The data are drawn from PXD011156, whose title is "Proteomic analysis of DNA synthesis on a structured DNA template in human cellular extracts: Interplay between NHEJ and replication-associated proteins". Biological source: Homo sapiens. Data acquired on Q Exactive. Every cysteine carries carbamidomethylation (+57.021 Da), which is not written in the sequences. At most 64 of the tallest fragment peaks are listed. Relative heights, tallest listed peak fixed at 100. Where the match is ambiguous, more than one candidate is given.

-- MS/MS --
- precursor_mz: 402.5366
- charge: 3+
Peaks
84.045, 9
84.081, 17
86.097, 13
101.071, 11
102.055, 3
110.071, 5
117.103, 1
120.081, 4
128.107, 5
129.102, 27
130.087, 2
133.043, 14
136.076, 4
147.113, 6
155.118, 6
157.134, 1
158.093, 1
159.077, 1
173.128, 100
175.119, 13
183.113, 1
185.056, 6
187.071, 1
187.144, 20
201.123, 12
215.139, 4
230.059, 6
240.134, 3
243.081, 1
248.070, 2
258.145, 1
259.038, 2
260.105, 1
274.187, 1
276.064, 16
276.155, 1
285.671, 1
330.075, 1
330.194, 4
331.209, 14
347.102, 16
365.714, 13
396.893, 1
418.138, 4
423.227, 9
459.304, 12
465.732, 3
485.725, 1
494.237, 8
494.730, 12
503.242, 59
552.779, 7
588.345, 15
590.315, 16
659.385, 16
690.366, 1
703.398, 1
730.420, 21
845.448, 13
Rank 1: TVCDAAEKGVR
Estimated probability: 99%
Modifications: only the fixed ones
Backbone bonds with an ion: 10 of 10
Source protein: Perilipin-3 (PLIN3, O60664)
Taxon: Homo sapiens
Order taken from the database: none
Ions assigned: a2 173.128 | y9^2 503.242 | y7 730.420 | imm(K-NH3) 84.081 | CD internal 276.064 | CDA internal 347.102 | y6 659.385 | y5 588.345 | imm(C(cam)) 133.043 | y3 331.209 | y1 175.119 | y7^2 365.714 | y8 845.448 | y4 459.304 | y9-NH3^2 494.730 | b2 201.123 | imm(E-H2O) 84.045 | y8^2 423.227 | y9-H2O^2 494.237 | y10^2 552.779 | y6^2 330.194 | CDAA internal 418.138 | imm(E) 102.055 | EK-H2O internal 240.134 | CD-CO internal 248.070 | DA-CO internal 159.077 | DA internal 187.071 | y5-H2O^2 285.671 | y2 274.187 | VC internal 260.105 | EK internal 258.145 | y1-NH3 158.093 | b2-H2O 183.113